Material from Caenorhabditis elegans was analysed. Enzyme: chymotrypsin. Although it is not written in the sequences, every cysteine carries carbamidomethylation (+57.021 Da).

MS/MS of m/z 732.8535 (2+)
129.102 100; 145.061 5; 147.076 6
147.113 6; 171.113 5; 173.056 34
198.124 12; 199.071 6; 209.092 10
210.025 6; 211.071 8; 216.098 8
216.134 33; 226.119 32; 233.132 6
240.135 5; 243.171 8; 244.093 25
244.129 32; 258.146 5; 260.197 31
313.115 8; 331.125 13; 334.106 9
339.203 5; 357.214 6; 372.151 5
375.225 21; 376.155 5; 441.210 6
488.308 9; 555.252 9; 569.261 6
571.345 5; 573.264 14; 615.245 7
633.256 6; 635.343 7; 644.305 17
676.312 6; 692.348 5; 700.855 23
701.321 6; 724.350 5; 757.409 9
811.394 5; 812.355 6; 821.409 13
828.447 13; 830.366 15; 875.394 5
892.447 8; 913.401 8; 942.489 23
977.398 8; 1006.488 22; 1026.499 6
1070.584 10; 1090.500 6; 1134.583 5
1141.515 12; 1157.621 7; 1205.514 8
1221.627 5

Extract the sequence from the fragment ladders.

Precursor neutral mass is 1463.692 Da (m/z 732.8535, charge state 2+).

y series, C-terminal residue first, counted from water plus a proton (19.018):
y2 260.197: +241.179 = a gap, perhaps K + L/I
y3 375.225: +115.028 = D
y4 488.308: +113.083 = L/I
y5 635.343: +147.035 = M(+15.99)
y? 821.409: +186.066 = a gap, perhaps W, or A + D, or E + G
y? 892.447: +71.038 = A
y? 1006.488: +114.041 = N
y? 1134.583: +128.095 = K
Beyond the last y ion, up to the whole peptide (MH+): 330.12 = residues not identified by this step

b series, read from the N-terminus, beginning at a proton (1.007):
b2 173.056: +172.049 = a gap, perhaps D + G
b3 244.093: +71.037 = A
b4 331.125: +87.032 = S
b6 573.264: +242.139 = a gap, perhaps E + L/I, or K + N
b7 644.305: +71.041 = A
b8 701.321: +57.016 = G
b9 830.366: +129.045 = E
b10 977.398: +147.032 = M(+15.99)
b12 1205.514: +228.116 = a gap, perhaps D + L/I, or E + V
Whole peptide (MH+, less water) minus the last b ion: 241.18 = a gap, perhaps K + L/I

These steps get as far as [172.049 Da]ASKNAGEM[Oxidation]LD[241.179 Da], leaving the gaps open. L = Leu or Ile.

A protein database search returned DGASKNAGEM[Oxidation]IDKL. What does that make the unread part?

- DG: calculated 172.048, observed 172.049
- KL: calculated 241.179, observed 241.179
The peptide's calculated mass is 1463.693 Da.

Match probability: 99%
Peak labels: 145.061 -> a2, 173.056 -> b2, 198.124 -> internal-SK-H2O, 216.098 -> a3, 216.134 -> internal-SK, 243.171 -> y2-NH3, 244.093 -> b3, 244.129 -> internal-DK, 260.197 -> y2, 313.115 -> b4-H2O, 331.125 -> b4, 334.106 -> internal-GEM[Oxidation], 357.214 -> y3-H2O, 372.151 -> internal-NAGE, 375.225 -> y3, 376.155 -> internal-M[Oxidation]ID, 441.210 -> b5-H2O, 488.308 -> y4, 555.252 -> b6-H2O, 571.345 -> y5-CH4SO, 573.264 -> b6, 635.343 -> y5, 644.305 -> b7, 700.855 -> p-CH4SO(2+), 701.321 -> b8, 757.409 -> y7-CH4SO, 812.355 -> b9-H2O, 821.409 -> y7, 828.447 -> y8-CH4SO, 830.366 -> b9, 892.447 -> y8, 913.401 -> b10-CH4SO, 942.489 -> y9-CH4SO, 977.398 -> b10, 1006.488 -> y9, 1070.584 -> y10-CH4SO, 1134.583 -> y10, 1141.515 -> b12-CH4SO, 1157.621 -> y11-CH4SO, 1205.514 -> b12